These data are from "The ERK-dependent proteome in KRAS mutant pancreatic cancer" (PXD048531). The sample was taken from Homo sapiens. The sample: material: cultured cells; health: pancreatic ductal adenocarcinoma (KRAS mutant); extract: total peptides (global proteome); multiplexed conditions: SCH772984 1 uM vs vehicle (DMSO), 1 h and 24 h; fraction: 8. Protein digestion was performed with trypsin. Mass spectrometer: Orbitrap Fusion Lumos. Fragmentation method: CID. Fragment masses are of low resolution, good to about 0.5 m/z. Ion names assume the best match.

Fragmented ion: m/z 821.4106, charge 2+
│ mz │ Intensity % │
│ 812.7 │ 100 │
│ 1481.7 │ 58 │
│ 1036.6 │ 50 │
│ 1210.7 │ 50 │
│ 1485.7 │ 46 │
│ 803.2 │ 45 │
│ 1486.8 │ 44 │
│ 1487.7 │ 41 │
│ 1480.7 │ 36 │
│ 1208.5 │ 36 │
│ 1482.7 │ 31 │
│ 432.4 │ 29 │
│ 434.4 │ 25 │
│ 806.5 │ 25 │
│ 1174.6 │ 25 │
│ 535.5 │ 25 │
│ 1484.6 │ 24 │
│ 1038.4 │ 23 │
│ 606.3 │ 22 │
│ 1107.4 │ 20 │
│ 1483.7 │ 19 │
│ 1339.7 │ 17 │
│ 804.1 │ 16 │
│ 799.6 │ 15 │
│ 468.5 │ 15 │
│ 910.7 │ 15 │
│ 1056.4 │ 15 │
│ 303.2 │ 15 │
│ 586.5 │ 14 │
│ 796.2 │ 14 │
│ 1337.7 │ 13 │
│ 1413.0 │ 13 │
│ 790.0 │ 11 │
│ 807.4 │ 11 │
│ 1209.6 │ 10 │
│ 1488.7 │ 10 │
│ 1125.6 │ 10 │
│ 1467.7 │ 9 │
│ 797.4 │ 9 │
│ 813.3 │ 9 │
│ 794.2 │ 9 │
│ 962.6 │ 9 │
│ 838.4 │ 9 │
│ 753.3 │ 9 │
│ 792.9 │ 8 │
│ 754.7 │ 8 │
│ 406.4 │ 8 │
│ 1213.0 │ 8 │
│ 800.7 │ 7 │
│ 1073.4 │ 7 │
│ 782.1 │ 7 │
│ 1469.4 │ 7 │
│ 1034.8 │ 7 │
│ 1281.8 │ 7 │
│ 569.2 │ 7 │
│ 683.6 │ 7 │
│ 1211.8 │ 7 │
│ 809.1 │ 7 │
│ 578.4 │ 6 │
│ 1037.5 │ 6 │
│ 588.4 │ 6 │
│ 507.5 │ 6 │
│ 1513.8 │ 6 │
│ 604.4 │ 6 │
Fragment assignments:
303.2  y2 +QR
432.4  y3 +E
604.4  y5 +GD
1174.6  y10
468.5  b1 +(tmtpro)-Y
683.6  b3 +TN
910.7  b5 +NL
1210.7  b8 +QGD
1339.7  b9 +E
1467.7  b10 +Q
812.7  prec-H2O^2+
1211.8  b8 isotope
Likeliest peptide: (tmtpro)-YTNNLQGDEQR (prob. 0.99)
Precursor mass error: -0.8 ppm; Share of listed intensity explained: 25%; Bonds covered: 7 of 10; Source protein: DNA topoisomerase 3-alpha (TOP3A, Q13472); Residues: 422-432; Taxon: Homo sapiens; Neutral mass: 1640.807 Da